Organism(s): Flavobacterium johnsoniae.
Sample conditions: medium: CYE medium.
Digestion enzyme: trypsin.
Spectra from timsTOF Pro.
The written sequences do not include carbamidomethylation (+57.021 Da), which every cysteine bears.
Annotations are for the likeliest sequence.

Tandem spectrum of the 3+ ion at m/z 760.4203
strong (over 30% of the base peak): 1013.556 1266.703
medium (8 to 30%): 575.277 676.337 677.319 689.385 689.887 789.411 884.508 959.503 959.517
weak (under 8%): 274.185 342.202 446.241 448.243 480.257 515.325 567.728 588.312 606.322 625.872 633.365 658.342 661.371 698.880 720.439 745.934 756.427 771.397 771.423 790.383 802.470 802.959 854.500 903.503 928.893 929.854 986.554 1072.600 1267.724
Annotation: 274.185 [y2], 342.202 [internal DLI], 446.241 [y4], 480.257 [y9++], 575.277 [y5], 658.342 [b6], 676.337 [y6], 689.385 [b13++], 689.887 [b13++ iso1], 745.934 [b14++], 771.397 [y7-H2O], 771.423 [b7], 789.411 [y7], 802.470 [b15++], 802.959 [y15-NH3++], 884.508 [b8], 959.517 [y9], 1013.556 [b9], 1072.600 [y10], 1266.703 [y12]
Assignment: KITEADLIEPPIGIITEN[Deamidated]GVR - 75%; or KITEADLIEPPIGLITEN[Deamidated]GVR - 20%
Leucine and isoleucine cannot be told apart here.